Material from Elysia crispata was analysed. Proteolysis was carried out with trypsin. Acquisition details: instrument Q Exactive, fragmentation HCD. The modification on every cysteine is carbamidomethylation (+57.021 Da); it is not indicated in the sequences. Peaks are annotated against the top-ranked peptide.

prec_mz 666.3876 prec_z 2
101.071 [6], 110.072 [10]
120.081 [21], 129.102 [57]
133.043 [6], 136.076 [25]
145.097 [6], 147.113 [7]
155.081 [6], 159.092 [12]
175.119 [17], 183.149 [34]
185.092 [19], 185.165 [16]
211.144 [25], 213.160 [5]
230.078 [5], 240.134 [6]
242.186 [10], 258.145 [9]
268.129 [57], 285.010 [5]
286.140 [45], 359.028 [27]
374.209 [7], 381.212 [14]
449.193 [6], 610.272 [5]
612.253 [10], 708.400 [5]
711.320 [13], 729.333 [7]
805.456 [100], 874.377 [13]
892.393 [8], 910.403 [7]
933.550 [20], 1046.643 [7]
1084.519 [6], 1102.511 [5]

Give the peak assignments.
175.119 (y1), 708.400 (y6), 805.456 (y7), 933.550 (y8), 1046.643 (y9), 185.092 (b2), 286.140 (b3), 268.129 (b3-H2O), 381.212 (b4-H2O), 258.145 (a3), 242.186 (internal LK), 374.209 (internal PYL), 136.076 (immonium Y)

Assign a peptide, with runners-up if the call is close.
1) [Acetyl]-AATLKPYLSAVR 99%

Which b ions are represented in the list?
b2 and b3.

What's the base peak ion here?
m/z 805.456 is assigned as y7, that is, the last 7 residues (PYLSAVR), charge 1+.

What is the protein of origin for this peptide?
Actin-related protein 2/3 complex subunit 4 (RRG08_050347, A0AAE0XT91), residues 2 to 13.

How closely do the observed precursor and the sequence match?
-0.2 ppm, based on a calculated m/z of 666.3877.